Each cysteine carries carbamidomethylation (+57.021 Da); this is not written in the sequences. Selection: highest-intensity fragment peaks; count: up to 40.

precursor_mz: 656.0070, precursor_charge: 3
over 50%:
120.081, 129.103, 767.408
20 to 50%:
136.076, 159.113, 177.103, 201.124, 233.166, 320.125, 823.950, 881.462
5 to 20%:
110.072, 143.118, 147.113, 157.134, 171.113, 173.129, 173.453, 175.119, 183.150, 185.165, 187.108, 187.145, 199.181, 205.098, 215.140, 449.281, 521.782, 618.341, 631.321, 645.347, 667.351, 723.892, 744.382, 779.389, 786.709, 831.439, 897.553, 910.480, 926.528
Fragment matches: F immonium at 120.081, VA-CO internal at 143.118, VA internal at 171.113, IS-CO internal at 173.129, y1+ at 175.119, a2+ at 177.103, IS internal at 201.124, b2+ at 205.098, b3+ at 320.125, y6+ at 618.341, y12++ at 667.351, y13++ at 723.892, y14++ at 767.408, y15++ at 823.950, y16++ at 881.462
Peptide call: GFDISLDTTREIMVAAAR, high
Modifications: none; Formula: C84H140N24O28S; Precursor mass error: +0.1 ppm; Bonds covered: 7 of 17; Measured neutral mass: 1964.999 Da

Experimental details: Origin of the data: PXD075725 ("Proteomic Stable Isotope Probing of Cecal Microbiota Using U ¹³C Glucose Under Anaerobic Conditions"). Proteins extracted from anaerobic cultures, FASP trypsin digestion (30 kDa filters), desalted; 1 µg peptides on XSelect CSH C18 nanoLC, 90 min gradient, Orbitrap Fusion DDA, HCD MS2 at 30,000 resolution, 5 m/z isolation window. The sample: organism: mouse cecal microbiota; treatment: 100% U-13C glucose labelling; medium: deoxygenated M9 medium with 0.3 g/L sodium thioglycolate; setting: anaerobic incubation. Digestion enzyme: trypsin. Spectra from Orbitrap Fusion Lumos, fragmentation method HCD.